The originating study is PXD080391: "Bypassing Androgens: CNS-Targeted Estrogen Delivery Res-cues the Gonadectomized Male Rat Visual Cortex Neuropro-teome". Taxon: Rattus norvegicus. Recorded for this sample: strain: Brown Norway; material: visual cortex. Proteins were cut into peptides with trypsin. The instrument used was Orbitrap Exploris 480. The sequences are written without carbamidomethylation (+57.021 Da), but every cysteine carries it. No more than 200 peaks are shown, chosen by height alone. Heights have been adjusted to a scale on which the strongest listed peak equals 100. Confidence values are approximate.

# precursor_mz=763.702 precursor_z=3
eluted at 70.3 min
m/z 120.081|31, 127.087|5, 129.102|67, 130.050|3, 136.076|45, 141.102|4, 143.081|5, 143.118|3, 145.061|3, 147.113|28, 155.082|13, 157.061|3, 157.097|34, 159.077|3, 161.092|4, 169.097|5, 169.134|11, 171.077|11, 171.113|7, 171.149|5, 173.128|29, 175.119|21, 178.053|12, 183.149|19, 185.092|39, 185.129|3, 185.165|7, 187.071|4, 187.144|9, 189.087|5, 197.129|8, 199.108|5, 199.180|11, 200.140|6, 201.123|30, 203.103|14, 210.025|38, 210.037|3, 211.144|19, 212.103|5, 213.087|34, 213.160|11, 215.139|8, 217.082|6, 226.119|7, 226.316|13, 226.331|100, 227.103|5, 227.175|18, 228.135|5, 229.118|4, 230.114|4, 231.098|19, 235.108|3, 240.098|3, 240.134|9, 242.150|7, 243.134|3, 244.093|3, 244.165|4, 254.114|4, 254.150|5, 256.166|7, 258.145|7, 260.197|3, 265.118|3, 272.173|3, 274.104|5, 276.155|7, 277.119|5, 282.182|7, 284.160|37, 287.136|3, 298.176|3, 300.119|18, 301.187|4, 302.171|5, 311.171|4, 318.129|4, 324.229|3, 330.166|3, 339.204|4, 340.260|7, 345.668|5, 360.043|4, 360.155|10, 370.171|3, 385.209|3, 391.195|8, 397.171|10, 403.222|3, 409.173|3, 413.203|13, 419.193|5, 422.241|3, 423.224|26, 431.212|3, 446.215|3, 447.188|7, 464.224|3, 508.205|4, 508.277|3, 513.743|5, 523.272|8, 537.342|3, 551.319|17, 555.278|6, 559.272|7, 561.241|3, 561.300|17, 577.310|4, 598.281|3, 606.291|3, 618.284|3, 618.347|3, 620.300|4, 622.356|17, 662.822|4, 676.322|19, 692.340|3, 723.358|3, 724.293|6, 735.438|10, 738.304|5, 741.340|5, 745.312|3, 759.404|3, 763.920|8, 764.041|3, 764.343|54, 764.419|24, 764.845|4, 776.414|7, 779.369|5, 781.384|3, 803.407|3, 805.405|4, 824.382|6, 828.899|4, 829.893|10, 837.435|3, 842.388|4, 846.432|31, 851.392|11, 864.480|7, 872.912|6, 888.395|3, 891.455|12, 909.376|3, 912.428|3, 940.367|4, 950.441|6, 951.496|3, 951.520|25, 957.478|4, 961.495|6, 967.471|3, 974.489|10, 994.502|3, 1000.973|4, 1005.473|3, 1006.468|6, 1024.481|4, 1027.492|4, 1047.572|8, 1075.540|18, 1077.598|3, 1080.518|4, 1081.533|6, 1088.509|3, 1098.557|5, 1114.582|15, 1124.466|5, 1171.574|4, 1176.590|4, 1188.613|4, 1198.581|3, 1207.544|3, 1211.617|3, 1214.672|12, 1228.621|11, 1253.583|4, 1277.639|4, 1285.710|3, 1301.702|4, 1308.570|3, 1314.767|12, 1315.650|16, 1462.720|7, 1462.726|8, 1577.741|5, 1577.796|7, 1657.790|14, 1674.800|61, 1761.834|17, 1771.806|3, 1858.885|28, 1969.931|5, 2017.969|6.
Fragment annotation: 147.113 -> y1 +K, 276.155 -> y2 +E, 423.224 -> y3 +F, 551.319 -> y4 +K, 622.356 -> y5 +A, 735.438 -> y6 +I, 864.480 -> y7 +E, 951.520 -> y8 +S, 1114.582 -> y9 +Y, 1228.621 -> y10 +N, 1315.650 -> y11 +S, 1462.720 -> y12 +F, 1577.741 -> y13 +D, 1674.800 -> y14 +P, 1761.834 -> y15 +S, 1858.885 -> y16 +P, 1088.509 -> y19++ +STE, 201.123 -> b2 +LS, 302.171 -> b3 +T, 431.212 -> b4 +E, 129.102 -> y1-H2O, 258.145 -> y2-H2O, 723.358 -> y12-NH3++, 828.899 -> y14-H2O++, 872.912 -> y15-NH3++, 1969.931 -> y17-H2O, 284.160 -> b3-H2O, 413.203 -> b4-H2O, 173.128 -> a2, 300.119 -> internal-SPD, 318.129 -> internal-STE, 330.166 -> internal-SEI, 360.155 -> internal-PDF, 397.171 -> internal-PSPD, 447.188 -> internal-SPDF, 724.293 -> internal-PDFSNY, 120.081 -> Imm-F, 136.076 -> Imm-Y
Peptide matches:
* LSTEPSPDFSNYSEIAKFEK (high, 99%)
Modified residues: none
Elemental formula: C103H153N23O36
Theoretical neutral mass: 2288.0849 Da
Intensity explained: 34%
Bond coverage: 19 of 19
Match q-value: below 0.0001
Protein match: Reticulon-4 (Rtn4, Q9JK11)
Species: Rattus norvegicus